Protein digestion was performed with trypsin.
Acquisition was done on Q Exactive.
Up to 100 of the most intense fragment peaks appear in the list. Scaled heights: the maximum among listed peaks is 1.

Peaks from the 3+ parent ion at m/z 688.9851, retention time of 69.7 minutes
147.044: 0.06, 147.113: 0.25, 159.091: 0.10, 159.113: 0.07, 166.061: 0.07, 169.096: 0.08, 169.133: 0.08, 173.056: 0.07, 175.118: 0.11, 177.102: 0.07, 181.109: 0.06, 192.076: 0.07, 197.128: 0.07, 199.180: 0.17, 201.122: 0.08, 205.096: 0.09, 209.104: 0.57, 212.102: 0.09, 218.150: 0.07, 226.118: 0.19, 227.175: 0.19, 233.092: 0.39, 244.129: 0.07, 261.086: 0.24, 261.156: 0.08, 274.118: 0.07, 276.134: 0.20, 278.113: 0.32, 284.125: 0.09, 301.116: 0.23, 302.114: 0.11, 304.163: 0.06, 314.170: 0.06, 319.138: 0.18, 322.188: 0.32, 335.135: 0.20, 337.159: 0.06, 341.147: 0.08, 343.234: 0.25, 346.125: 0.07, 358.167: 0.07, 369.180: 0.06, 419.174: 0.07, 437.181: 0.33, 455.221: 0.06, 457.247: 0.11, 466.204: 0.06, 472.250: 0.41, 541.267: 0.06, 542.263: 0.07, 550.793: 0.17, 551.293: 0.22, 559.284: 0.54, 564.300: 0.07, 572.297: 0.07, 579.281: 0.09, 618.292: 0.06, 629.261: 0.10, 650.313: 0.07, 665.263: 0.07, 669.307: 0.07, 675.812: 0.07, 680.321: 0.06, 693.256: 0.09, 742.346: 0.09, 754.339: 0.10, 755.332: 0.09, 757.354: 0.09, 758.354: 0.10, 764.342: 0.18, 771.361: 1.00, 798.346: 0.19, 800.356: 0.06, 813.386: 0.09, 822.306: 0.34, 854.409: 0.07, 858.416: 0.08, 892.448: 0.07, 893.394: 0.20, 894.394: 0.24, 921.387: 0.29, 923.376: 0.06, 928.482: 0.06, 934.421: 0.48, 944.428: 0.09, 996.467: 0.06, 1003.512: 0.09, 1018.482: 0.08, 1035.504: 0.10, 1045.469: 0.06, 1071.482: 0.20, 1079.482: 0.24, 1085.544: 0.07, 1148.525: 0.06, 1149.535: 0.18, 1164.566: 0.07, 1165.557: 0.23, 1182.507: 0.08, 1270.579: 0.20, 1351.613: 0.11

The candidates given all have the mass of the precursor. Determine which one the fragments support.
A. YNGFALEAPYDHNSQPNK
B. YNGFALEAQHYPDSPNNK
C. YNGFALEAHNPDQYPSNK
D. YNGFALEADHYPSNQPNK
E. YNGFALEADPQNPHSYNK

Option B, YNGFALEAQHYPDSPNNK. A count of matched b and y ions gives 5 for A, 10 for B, 5 for C, 5 for D and 5 for E.

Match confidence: 99%
Fragment matches: [(147.113, "y1"), (244.129, "y2-NH3"), (261.086, "b2-NH3"), (261.156, "y2"), (276.134, "int(GFA)"), (278.113, "b2"), (314.170, "int(ALE)"), (319.138, "int(NGF)"), (335.135, "b3"), (337.159, "int(AQH)"), (455.221, "y4-NH3"), (466.204, "int(EAQH)"), (472.250, "y4"), (541.267, "y5-H2O"), (559.284, "y5"), (754.339, "y7-NH3"), (771.361, "y7"), (934.421, "y8"), (1071.482, "y9"), (1182.507, "y10-NH3"), (1270.579, "y11")]